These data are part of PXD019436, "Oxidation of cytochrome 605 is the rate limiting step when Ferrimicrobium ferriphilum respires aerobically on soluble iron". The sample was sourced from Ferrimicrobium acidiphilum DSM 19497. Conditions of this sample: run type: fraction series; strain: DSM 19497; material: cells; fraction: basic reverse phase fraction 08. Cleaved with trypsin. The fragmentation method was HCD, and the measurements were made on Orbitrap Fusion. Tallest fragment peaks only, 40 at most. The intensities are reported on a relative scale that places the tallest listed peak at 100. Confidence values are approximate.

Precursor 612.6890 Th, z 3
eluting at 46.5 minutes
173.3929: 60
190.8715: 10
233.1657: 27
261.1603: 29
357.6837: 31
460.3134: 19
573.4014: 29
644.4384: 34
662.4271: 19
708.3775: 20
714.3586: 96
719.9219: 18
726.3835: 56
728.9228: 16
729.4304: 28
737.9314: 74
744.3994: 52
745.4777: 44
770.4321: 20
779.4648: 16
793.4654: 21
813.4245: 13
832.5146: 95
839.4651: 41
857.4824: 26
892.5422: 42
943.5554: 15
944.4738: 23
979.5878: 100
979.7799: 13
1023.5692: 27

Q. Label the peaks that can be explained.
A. {"y4": 460.3134, "y5 +I": 573.4014, "y6 +A": 644.4384, "y7 +T": 745.4777, "y8 +S": 832.5146, "y9 +F": 979.5878, "y14^2": 737.9314, "b2 +IF": 261.1603, "b7": 744.3994, "b8 +I": 857.4824, "y14-H2O^2": 728.9228, "y14-NH3^2": 729.4304, "b7-H2O": 726.3835, "b8-H2O": 839.4651, "a2": 233.1657}

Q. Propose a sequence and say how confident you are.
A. IFTPPSTIFSTAITLVK - 99%

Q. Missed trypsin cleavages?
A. None present.

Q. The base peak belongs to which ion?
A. The signal at m/z 979.5878 corresponds to y9, namely the last 9 residues (FSTAITLVK), charge 1+.